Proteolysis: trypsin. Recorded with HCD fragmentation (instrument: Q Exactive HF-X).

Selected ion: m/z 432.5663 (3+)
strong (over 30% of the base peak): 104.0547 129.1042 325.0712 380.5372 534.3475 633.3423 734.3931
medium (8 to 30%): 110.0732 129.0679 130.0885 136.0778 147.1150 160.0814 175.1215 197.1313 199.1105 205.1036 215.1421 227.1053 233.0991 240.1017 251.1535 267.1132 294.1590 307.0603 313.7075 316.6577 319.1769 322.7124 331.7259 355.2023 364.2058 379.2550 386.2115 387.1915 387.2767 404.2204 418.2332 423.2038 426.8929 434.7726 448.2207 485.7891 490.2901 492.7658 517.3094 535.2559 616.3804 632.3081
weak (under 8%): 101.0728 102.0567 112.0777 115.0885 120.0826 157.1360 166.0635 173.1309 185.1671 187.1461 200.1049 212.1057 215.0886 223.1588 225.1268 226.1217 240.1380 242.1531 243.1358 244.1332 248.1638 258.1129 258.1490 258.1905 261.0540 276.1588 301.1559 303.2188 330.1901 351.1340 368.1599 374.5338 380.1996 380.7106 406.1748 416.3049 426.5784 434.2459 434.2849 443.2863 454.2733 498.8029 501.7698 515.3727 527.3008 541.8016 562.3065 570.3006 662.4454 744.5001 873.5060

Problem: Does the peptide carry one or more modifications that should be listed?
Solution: Yes: carbamylation on the N-terminus.

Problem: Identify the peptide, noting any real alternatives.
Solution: (+43.01)-LHELKPSEGSR
ID confidence: probable, 85%
Other candidates: another sequence or form (outside chance, 15%)

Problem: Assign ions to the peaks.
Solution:
175.1215: y1
319.1769: y3
448.2207: y4
535.2559: y5
632.3081: y6
316.6577: y6(2+)
501.7698: y9(2+)
570.3006: y10(2+)
380.5372: y10(3+)
294.1590: b2
423.2038: b3
212.1057: b3(2+)
492.7658: y9-18(2+)
129.1042: a1
426.8929: precursor-17(3+)
380.1996: internal HEL
102.0567: imm E
110.0732: imm H